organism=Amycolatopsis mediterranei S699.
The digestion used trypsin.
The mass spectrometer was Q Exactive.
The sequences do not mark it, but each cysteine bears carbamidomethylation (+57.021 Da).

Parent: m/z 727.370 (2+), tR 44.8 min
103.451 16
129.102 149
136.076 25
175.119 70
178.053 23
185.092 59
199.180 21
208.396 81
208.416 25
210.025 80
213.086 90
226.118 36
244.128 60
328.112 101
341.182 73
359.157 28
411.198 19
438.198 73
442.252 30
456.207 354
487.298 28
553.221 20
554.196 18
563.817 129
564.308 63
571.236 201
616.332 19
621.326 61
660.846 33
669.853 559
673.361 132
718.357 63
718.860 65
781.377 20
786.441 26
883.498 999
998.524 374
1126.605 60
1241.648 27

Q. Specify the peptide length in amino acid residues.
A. Its length is 13 residues.

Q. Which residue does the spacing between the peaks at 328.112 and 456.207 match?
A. Observed 128.095, residue mass 128.095, matched to lysine (K).

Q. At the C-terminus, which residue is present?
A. It is arginine (R).

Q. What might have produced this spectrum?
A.
* DPDKDPLGELAQR [confident]

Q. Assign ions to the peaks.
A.
y1	175.12
a2	185.09
b2	213.09
DK internal	244.13
b3	328.11
PDK internal	341.18
DKD internal	359.16
b4-H2O	438.20
y8++	442.25
b4	456.21
y4	487.30
b5-H2O	553.22
y10++	563.82
b5	571.24
y5	616.33
y11++	621.33
y12-H2O++	660.85
y12++	669.85
y6	673.36
precursor-H2O++	718.36
precursor-NH3++	718.86
b7	781.38
y7	786.44
y8	883.50
y9	998.52
y10	1126.61
y11	1241.65

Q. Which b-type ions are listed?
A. b2, b3, b4, b5 and b7.

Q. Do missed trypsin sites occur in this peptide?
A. Yes, 1: after K4.

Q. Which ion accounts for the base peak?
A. Peak at m/z 883.498, assigned y8: the last 8 residues (PLGELAQR), charge 1+.